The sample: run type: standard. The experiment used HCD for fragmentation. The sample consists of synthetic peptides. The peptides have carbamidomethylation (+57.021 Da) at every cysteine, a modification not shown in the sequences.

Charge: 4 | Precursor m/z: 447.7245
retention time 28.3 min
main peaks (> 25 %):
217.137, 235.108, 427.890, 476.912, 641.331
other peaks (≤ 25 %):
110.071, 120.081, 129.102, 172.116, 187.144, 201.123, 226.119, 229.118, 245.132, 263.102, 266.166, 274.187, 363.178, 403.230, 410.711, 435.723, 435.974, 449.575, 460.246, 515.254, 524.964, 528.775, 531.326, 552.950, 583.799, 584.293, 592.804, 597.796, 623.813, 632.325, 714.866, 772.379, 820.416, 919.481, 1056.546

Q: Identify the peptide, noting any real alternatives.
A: MLDFPQHVSSDKEVR
How sure: 99%
Other possibilities: none in contention

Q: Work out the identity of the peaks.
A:
274.19: y(2)
403.23: y(3)
531.33: y(4)
266.17: y(4) 2+
820.42: y(7)
410.71: y(7) 2+
919.48: y(8)
460.25: y(8) 2+
1056.55: y(9)
528.78: y(9) 2+
592.80: y(10) 2+
641.33: y(11) 2+
427.89: y(11) 3+
714.87: y(12) 2+
476.91: y(12) 3+
772.38: y(13) 2+
515.25: y(13) 3+
552.95: y(14) 3+
245.13: b(2)
583.80: y(10)-H2O 2+
584.29: y(10)-NH3 2+
632.33: y(11)-H2O 2+
217.14: a(2)
201.12: int(LD-CO)
226.12: int(PQ)
229.12: int(LD)
235.11: int(DF-CO)
263.10: int(DF)
363.18: int(PQH)
110.07: H immonium
120.08: F immonium

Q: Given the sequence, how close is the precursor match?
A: Theory gives m/z 447.7241; the error is then +0.9 ppm.